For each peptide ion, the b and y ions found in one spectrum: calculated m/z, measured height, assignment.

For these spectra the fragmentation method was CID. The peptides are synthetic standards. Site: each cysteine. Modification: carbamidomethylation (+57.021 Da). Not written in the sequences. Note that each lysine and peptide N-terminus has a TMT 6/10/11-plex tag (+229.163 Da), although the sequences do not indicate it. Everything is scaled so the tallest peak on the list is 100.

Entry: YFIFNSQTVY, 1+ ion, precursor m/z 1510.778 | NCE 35
```
540.3019,16 "b2+"
653.3860,24 "b3+"
800.4544,24 "b4+"
914.4974,38 "b5+"
1001.5294,22 "b6+"
1129.5880,50 "b7+"
1230.6356,73 "b8+"
1329.7041,100 "b9+"
```

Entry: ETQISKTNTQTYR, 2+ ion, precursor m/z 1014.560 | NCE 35
```
338.1823,4 "y2+"
359.2128,15 "b1+"
439.2299,5 "y3+"
442.2170,2 "y7++"
460.2605,16 "b2+"
567.2885,9 "y4+"
573.3502,4 "b6++"
588.3190,45 "b3+"
620.8460,4 "y8++"
623.8740,4 "b7++"
664.3620,9 "y9++"
668.3362,14 "y5+"
680.8954,9 "b8++"
701.4031,27 "b4+"
720.9041,8 "y10++"
731.4193,8 "b9++"
782.3792,19 "y6+"
784.9333,13 "y11++"
788.4351,11 "b5+"
795.4486,20 "b10++"
835.4572,100 "y12++"
845.9724,29 "b11++"
883.4268,37 "y7+"
927.5041,41 "b12++"
1145.6930,20 "b6+"
1240.6847,24 "y8+"
1246.7407,9 "b7+"
1327.7168,63 "y9+"
1360.7837,12 "b8+"
1440.8008,26 "y10+"
1461.8313,7 "b9+"
1568.8594,10 "y11+"
1589.8899,6 "b10+"
1669.9071,22 "y12+"
1690.9376,5 "b11+"
1854.0009,20 "b12+"
```

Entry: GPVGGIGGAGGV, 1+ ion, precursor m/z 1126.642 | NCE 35
```
384.2444,3 "b2+"
417.2092,1 "y6+"
483.3128,41 "b3+"
530.2933,1 "y7+"
540.3343,38 "b4+"
587.3148,2 "y8+"
597.3558,74 "b5+"
644.3362,6 "y9+"
710.4398,86 "b6+"
767.4613,57 "b7+"
824.4828,77 "b8+"
840.4574,31 "y11+"
895.5199,100 "b9+"
952.5413,59 "b10+"
1009.5628,55 "b11+"
```

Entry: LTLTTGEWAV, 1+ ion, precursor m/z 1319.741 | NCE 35
```
444.3019,5 "b2+"
557.3860,12 "b3+"
658.4337,14 "b4+"
759.4814,13 "b5+"
816.5028,13 "b6+"
945.5454,91 "b7+"
1131.6248,85 "b8+"
1202.6619,100 "b9+"
```

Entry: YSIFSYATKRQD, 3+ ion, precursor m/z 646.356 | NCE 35
```
262.1034,5 "y2+"
388.2348,5 "y4++"
393.2336,19 "b1+"
418.2045,8 "y3+"
438.7587,6 "y5++"
474.2772,14 "y6++"
480.2656,21 "b2+"
555.8089,11 "y7++"
593.3496,57 "b3+"
599.3249,19 "y8++"
672.8591,27 "y9++"
729.4011,25 "y10++"
740.4180,32 "b4+"
760.4317,49 "b9++"
772.9172,100 "y11++"
775.4623,6 "y4+"
827.4501,51 "b5+"
838.4822,8 "b10++"
876.5101,17 "y5+"
947.5472,11 "y6+"
990.5134,11 "b6+"
1061.5505,10 "b7+"
1110.6105,3 "y7+"
1162.5981,6 "b8+"
1197.6425,6 "y8+"
1344.7109,3 "y9+"
```

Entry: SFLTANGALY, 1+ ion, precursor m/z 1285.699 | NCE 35
```
464.2707,8 "b2+"
577.3547,19 "b3+"
678.4024,21 "b4+"
749.4395,22 "b5+"
863.4824,28 "b6+"
920.5039,33 "b7+"
991.5410,98 "b8+"
1104.6251,100 "b9+"
```